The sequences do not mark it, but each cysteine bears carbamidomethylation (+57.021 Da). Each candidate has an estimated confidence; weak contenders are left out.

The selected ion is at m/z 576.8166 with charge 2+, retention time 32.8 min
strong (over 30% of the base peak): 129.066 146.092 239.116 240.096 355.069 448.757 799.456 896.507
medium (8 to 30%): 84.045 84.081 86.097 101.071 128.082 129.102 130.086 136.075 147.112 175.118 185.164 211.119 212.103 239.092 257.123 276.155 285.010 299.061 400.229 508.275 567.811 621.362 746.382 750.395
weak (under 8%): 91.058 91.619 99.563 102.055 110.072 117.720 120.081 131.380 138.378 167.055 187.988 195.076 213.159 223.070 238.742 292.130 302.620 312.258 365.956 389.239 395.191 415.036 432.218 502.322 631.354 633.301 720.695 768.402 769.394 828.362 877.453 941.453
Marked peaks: 147.112 (y(1)); 276.155 (y(2)); 389.239 (y(3)); 502.322 (y(4)); 799.456 (y(7)); 400.229 (y(7)^2+); 896.507 (y(8)); 448.757 (y(8)^2+); 257.123 (b(2)); 129.102 (y(1)-H2O); 130.086 (y(1)-NH3); 239.116 (b(2)-H2O); 240.096 (b(2)-NH3); 633.301 (b(6)-H2O); 746.382 (b(7)-H2O); 101.071 (a(1)); 567.811 (p-H2O^2+); 395.191 (int(PPAE)); 508.275 (int(PPAEL)); 621.362 (int(PPAELL)); 84.045 (Imm-E-H2O); 84.081 (Imm-K-NH3); 86.097 (Imm-L/I); 102.055 (Imm-E)
Matches:
1. QQPPAELLEK, confident, 99%
Chemical formula: C51H85N13O17; Precursor mass error: +0.0 ppm; Intensity explained: 56%; Backbone bonds with an ion: 6 of 9; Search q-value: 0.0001; From protein: UDP-glucose 4-epimerase (ASPBRDRAFT_190464, A0A1L9UZN8); Protein positions: 359-368; Precursor neutral mass: 1151.619 Da

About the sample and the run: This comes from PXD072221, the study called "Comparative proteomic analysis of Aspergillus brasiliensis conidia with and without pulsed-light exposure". The sample comes from Aspergillus brasiliensis CBS 101740. The sample: strain: CBS 101740; material: conidia; treatment: pulsed light; dose: 1.24 J/cm2. enzyme=trypsin. Which instrument? Q Exactive HF.